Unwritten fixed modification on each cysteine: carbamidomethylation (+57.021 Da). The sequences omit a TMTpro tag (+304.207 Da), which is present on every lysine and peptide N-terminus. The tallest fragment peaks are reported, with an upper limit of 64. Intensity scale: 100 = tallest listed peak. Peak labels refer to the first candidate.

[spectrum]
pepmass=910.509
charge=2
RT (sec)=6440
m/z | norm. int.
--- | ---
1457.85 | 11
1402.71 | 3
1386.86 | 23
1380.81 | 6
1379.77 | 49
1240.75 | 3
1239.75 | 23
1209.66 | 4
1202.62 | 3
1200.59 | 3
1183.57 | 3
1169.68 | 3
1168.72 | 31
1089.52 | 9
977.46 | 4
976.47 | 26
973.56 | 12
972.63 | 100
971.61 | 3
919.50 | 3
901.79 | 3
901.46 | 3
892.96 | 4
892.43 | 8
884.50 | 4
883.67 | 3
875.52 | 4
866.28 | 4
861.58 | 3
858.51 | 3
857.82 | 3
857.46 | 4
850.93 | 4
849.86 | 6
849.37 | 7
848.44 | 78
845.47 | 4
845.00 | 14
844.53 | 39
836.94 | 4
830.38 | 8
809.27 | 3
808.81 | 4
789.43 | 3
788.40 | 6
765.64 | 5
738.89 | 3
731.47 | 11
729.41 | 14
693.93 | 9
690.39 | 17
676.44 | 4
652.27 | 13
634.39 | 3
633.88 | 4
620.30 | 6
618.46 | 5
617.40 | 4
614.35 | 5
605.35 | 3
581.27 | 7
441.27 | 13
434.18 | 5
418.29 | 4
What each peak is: y4+ at 434.18, y5+ at 581.27, y6+ at 652.27, y8+ at 848.44, y9+ at 919.50, y10+ at 976.47, y11+ at 1089.52, y12+ at 1202.62, y14+ at 1402.71, b1+ at 418.29, b3+ at 618.46, b4+ at 731.47, b5+ at 844.53, b7+ at 972.63, b9+ at 1168.72, b10+ at 1239.75, b11+ at 1386.86, b12+ at 1457.85, y8-H2O+ at 830.38, b6-H2O+ at 883.67, y8+ 13C at 849.37, b7+ 13C at 973.56, y10+ 13C at 977.46, b9+ 13C at 1169.68, b10+ 13C at 1240.75
Candidates, best first: {"LAELLGAPVAFAQDT": "very strong, 99%"}
Matched intensity: 64%; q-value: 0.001; Protein: Phosphoglycerate kinase (pgk, A0A291Q5S5); Species: Streptomyces formicae; Measured neutral mass: 1819.003 Da; Residues the ladder does not order: A2-E3, P8-V9, Q13-T15

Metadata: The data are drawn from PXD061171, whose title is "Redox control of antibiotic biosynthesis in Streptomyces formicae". Organism(s): Streptomyces formicae. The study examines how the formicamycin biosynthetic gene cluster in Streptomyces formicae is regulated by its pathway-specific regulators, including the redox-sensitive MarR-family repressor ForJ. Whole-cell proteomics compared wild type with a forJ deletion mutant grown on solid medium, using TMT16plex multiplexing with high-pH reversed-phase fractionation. Conditions of this sample: material: whole-cell biomass; medium: SFM agar; time: 5 days growth. For digestion, trypsin was used. Instrument = Orbitrap Eclipse; fragmentation = CID. Fragments were measured at unit resolution, so match them within 0.5 m/z.